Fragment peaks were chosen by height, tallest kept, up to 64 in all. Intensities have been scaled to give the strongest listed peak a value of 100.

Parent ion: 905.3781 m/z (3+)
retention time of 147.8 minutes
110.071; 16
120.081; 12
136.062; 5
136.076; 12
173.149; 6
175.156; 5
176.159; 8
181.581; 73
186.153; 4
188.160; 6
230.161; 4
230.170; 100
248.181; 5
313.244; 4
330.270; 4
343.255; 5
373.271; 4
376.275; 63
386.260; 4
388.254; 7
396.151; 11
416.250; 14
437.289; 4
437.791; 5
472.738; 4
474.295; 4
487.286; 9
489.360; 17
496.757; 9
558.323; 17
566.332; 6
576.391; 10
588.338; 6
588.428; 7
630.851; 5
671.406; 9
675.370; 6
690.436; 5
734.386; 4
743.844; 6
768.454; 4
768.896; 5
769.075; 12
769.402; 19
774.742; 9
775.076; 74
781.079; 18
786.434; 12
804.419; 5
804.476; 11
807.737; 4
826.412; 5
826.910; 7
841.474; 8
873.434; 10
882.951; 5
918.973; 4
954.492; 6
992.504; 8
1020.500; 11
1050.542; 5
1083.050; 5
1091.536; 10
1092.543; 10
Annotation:
* 230.170 = whole tag
* 376.275 = y(1)
* 489.360 = y(2)
* 558.323 = b(3)
* 416.250 = b(1)
* 786.434 = b(5)
* 671.406 = b(4)
* 487.286 = b(2)
* 388.254 = a(1)
* 588.428 = y(3)
* 566.332 = y(7)^2
* 630.851 = y(8)^2
* 437.289 = y(5)^2
What it could be: {"(tmt)-WAAIDS(ph)S(ph)S(ph)S(ph)EEEERVIK(tmt)": "98%"}
Modified residues: a TMT 6/10/11-plex tag on the N-terminus, phosphorylation on S6, phosphorylation on S7, phosphorylation on S8, phosphorylation on S9 and a TMT 6/10/11-plex tag on K17; Molecular formula: C98[13C]8H174N24[15N]2O48P4; Theoretical neutral mass: 2713.1133 Da; Source protein: Eukaryotic translation initiation factor 3 subunit C (PF3D7_1206200, Q8I5Y3); Organism: Plasmodium falciparum

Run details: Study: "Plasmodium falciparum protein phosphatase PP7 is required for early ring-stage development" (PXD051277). Material from Plasmodium falciparum 3D7 was analysed. Experimental condition: strain: 3D7 DiCre PP7-HA:loxP; material: schizonts (saponin-lysed parasite pellet); medium: RPMI 1640 with Albumax II in human erythrocytes; extract: SMOAC phosphopeptide enrichment, basic reversed-phase fractionation; tmt channels: vehicle (DMSO) vs rapamycin-induced PP7 disruption, 5 each; fraction: fraction 4. The proteins underwent trypsin digestion. Instrument: Orbitrap Eclipse (fragmentation by HCD).